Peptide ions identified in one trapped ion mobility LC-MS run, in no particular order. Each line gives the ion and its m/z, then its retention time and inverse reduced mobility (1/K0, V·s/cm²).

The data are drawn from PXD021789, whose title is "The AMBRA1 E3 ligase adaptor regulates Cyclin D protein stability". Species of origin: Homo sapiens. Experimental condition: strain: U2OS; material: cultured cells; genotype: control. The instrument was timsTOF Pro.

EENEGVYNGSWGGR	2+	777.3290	12.7	1.014
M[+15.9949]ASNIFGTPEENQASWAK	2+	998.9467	20.0	1.169
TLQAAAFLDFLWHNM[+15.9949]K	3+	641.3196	35.7	0.900
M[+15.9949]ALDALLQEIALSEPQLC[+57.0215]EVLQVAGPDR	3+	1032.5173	43.9	1.054
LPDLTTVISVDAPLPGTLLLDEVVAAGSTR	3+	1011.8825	45.4	1.134
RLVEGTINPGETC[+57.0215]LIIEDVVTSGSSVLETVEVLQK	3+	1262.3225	45.3	1.227
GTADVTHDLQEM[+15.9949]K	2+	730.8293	9.1	1.018
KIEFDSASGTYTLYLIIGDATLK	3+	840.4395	36.2	1.077
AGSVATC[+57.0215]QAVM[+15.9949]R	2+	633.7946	5.9	0.921
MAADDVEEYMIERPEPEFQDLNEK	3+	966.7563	25.2	1.021
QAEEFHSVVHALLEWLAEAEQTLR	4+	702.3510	46.9	0.960
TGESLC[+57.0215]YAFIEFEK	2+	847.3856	27.4	1.082
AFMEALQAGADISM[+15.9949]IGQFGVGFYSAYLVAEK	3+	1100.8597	43.8	1.257
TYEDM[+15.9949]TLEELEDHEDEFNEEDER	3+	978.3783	22.8	1.007
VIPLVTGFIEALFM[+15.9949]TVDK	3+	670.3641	47.1	0.980
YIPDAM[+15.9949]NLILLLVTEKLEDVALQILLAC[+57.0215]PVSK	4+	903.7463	47.1	1.133
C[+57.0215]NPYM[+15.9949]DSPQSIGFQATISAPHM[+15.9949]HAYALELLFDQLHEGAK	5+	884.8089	32.7	1.067
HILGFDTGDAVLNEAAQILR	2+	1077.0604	34.8	1.245
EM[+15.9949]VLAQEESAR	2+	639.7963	8.2	0.948
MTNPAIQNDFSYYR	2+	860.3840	20.0	1.087
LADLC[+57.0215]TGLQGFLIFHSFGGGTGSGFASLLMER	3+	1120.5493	41.2	1.100